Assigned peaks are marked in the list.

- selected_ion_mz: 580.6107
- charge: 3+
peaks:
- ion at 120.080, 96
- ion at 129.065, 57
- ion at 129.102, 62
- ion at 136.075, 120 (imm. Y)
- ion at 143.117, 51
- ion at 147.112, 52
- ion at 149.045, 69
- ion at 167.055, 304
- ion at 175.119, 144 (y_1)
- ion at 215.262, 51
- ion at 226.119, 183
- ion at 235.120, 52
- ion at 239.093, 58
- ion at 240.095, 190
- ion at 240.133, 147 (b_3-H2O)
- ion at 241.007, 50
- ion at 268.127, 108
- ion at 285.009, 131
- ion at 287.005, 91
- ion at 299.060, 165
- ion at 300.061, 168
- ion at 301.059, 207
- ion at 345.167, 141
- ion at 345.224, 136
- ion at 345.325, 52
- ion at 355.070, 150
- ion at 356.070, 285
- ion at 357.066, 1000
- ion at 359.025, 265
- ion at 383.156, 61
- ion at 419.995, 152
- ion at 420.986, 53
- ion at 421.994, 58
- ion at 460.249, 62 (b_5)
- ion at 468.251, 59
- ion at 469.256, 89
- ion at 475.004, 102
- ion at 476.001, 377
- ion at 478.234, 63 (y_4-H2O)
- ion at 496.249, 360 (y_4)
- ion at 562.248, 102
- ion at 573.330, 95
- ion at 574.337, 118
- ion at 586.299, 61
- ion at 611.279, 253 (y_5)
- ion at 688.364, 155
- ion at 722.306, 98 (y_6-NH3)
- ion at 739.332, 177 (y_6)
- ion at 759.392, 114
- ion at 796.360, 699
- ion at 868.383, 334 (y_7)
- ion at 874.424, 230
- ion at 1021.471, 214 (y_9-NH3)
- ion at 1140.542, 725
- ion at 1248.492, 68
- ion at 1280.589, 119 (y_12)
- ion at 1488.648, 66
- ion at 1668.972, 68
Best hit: GSITTAGNGLEQDGTYR
Estimated probability: 90%
Formula: C71H114N22O29
Theoretical neutral mass: 1738.8122 Da
Mass error: -1.1 ppm
Explained intensity: 22%
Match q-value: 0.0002
Source protein: Hypothetical lipoprotein (Fjoh_4268, A5FBZ6)
Species: Flavobacterium johnsoniae
Precursor neutral mass: 1738.810 Da

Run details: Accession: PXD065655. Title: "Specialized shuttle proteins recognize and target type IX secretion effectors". Taxonomy: Flavobacterium johnsoniae. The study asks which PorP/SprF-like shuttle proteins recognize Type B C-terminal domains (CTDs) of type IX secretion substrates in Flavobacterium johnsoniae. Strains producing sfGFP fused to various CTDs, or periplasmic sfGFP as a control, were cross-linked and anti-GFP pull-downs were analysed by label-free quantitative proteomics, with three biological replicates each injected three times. The sample was digested using trypsin. The mass spectrometer used for acquisition was Q Exactive Plus. The peak lists were processed by MaxQuant, which moves fragments of known charge to their 1+ m/z.